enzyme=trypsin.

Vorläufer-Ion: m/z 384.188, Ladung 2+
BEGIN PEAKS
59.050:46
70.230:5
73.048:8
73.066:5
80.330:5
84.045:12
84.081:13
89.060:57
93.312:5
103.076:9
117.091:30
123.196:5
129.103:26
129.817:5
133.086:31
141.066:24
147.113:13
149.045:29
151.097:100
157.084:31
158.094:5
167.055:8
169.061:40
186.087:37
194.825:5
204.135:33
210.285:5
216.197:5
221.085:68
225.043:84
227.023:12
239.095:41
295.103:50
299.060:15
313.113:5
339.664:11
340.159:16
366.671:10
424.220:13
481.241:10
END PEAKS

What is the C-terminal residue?
It is lysine (K).

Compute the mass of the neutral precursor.
Using (m/z − 1.00728) × 2, the mass is 766.361 Da.

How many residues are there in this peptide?
Number of residues: 8.

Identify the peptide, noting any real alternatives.
ANTGGYGK
Certainty: very strong

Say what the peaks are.
b2-NH3	169.061
b2	186.087
y2	204.135
y1-H2O	129.103
y7-NH3++	340.159
y4	424.220
imm(K-NH3)	84.081
y1	147.113
y7-H2O++	339.664
y5	481.241
a2	158.094

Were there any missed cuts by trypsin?
It has none.

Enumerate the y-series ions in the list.
y1, y2, y4 and y5.

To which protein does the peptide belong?
Hydantoinase B/oxoprolinase family protein (HG562_03450, A0AAE7TSL7, Helicobacter pylori), residues 493 to 500; number of other genes with the same peptide: 32.

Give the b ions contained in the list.
b2.